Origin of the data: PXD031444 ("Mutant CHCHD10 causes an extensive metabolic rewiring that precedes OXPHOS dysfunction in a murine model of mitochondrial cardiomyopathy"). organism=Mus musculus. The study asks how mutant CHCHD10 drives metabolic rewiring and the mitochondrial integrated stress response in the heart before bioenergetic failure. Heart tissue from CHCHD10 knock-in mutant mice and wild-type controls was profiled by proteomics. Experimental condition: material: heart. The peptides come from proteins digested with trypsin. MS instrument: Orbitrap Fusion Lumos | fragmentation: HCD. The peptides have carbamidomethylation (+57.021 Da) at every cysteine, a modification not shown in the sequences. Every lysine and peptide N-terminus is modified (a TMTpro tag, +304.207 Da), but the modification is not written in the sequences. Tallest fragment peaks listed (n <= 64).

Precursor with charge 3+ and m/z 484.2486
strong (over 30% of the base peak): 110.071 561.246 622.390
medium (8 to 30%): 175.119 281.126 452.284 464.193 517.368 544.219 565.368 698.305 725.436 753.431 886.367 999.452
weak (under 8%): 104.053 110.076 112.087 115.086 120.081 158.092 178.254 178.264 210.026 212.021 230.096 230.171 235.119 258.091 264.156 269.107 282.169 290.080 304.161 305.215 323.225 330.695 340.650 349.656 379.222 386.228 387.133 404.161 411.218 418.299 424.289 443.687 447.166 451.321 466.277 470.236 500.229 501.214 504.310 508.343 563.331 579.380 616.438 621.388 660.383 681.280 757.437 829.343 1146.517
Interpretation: FLGMHPCER [99%]
Error: +4.0 ppm
Matched intensity: 83%
Bonds covered: 8 of 8
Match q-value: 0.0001
Protein: Coatomer subunit gamma-1 (Copg1, Q9QZE5)
Location: 807-815
Order not shown by the fragments: none
Assignments:
175.119 → y1
304.161 → y2
464.193 → y3
561.246 → y4
281.126 → y4^2
698.305 → y5
349.656 → y5^2
829.343 → y6
886.367 → y7
443.687 → y7^2
999.452 → y8
500.229 → y8^2
452.284 → b1
565.368 → b2
622.390 → b3
753.431 → b4
158.092 → y1-NH3
447.166 → y3-NH3
544.219 → y4-NH3
681.280 → y5-NH3
340.650 → y5-H2O^2
424.289 → a1
725.436 → a4
230.096 → int. PC-CO
235.119 → int. HP
258.091 → int. PC
269.107 → int. MH
290.080 → int. CE
387.133 → int. PCE
104.053 → M immonium
110.071 → H immonium
112.087 → R-NH3 immonium
120.081 → F immonium
305.215 → cleaved tag